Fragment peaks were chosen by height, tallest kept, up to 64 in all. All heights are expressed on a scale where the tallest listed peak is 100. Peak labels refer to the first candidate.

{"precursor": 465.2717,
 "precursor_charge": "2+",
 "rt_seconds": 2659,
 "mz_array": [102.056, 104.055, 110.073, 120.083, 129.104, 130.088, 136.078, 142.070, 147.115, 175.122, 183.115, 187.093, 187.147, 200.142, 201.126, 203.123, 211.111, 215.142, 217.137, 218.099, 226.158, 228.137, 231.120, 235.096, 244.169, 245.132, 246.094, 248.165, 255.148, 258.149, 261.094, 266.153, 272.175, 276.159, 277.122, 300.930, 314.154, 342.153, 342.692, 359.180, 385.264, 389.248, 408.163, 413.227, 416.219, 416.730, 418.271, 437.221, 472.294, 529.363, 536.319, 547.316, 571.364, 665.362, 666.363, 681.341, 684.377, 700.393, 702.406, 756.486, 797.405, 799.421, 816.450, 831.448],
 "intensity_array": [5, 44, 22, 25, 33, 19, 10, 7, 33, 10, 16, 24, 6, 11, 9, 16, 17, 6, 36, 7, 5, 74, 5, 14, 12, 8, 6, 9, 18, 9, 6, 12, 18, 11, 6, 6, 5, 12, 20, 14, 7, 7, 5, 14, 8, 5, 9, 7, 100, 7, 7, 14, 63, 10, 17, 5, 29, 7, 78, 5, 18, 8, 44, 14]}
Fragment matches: 175.122 (y(1) +R) | 272.175 (y(2) +P) | 385.264 (y(3) +I) | 472.294 (y(4) +S) | 571.364 (y(5) +V) | 702.406 (y(6) +M) | 816.450 (y(7) +N) | 228.137 (b(2) +IN) | 359.180 (b(3) +M) | 255.148 (y(2)-NH3) | 799.421 (y(7)-NH3) | 211.111 (b(2)-NH3) | 342.153 (b(3)-NH3) | 200.142 (a(2)) | 183.115 (internal-SI-H2O) | 201.126 (internal-SI) | 203.123 (internal-MV-CO) | 218.099 (internal-NM-CO) | 231.120 (internal-MV) | 246.094 (internal-NM) | 104.055 (imm(M))
Call: INMVSIPR
Posterior probability: 0.99
Chemical formula: C40H72N12O11S | Matched intensity: 52% | Bond coverage: 7 of 7 | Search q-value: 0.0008 | Measured neutral mass: 928.529 Da | Residues the ladder does not order: none

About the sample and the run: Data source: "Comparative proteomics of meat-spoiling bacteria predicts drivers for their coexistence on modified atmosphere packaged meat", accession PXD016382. Sample conditions: material: bacterial cells; medium: meat simulation medium; time: exponential growth phase. Proteins were proteolysed with trypsin. MS2 spectra: HCD, acquired on Q Exactive HF-X.